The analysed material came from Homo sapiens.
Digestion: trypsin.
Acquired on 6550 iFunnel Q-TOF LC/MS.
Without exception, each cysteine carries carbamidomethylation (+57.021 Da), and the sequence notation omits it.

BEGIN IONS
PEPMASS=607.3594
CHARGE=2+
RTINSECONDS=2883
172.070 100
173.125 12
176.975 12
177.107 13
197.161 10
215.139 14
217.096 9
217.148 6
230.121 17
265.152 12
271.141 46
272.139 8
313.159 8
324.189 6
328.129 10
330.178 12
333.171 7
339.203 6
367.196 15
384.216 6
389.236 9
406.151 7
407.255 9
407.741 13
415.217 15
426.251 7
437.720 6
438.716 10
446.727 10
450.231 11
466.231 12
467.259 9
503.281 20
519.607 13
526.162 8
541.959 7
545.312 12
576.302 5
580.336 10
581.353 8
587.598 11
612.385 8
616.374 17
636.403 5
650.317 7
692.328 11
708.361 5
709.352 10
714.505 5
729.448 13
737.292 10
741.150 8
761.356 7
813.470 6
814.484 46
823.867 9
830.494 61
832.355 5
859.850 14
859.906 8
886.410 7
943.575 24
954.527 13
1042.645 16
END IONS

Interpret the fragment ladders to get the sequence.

Precursor (2+) at m/z 607.3594: neutral mass 1212.704 Da.

Stepping through the y ions from the C-terminus, beginning from water plus a proton (19.018):
y? 389.236: +370.218 = a gap, not read here
y? 503.281: +114.045 = N
y? 616.374: +113.093 = L/I
y? 729.448: +113.074 = L/I
y? 830.494: +101.046 = T
y? 943.575: +113.081 = L/I
y? 1042.645: +99.070 = V
MH+ - last y ion: 171.07 = a gap that may be G + N (this step gives no order)

Reading from the N-terminal end, the b series starts at a proton (1.007):
b? 172.070: +171.063 = a gap that may be G + N (this step gives no order)
b? 271.141: +99.071 = V
b? 954.527: +683.386 = a gap, not read here
Step from the last b ion to MH+ less water: 241.17 = a gap that may be K + L/I (this step gives no order)

Given the precursor mass, the b ion at 954.527 and the y ion at 389.236 break bonds that are 129.04 apart: E

Result: <171.063>VLTLLNE<241.17>, incomplete where a mass is shown. Each L may be isoleucine.

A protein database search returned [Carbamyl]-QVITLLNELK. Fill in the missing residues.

171.063: [Carbamyl]-Q, 171.064 by calculation
241.17: LK, 241.179 by calculation
Its calculated mass is 1212.708 Da, and the precursor gives 1212.704.

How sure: good
Peak annotations: {"b1": 172.070, "int IT": 215.139, "b2": 271.141, "b3-NH3": 367.196, "y3": 389.236, "b4-H2O": 467.259, "y4": 503.281, "b5-H2O": 580.336, "y5": 616.374, "y6": 729.448, "y7-NH3": 813.470, "y7": 830.494, "y8": 943.575, "b8": 954.527, "y9": 1042.645}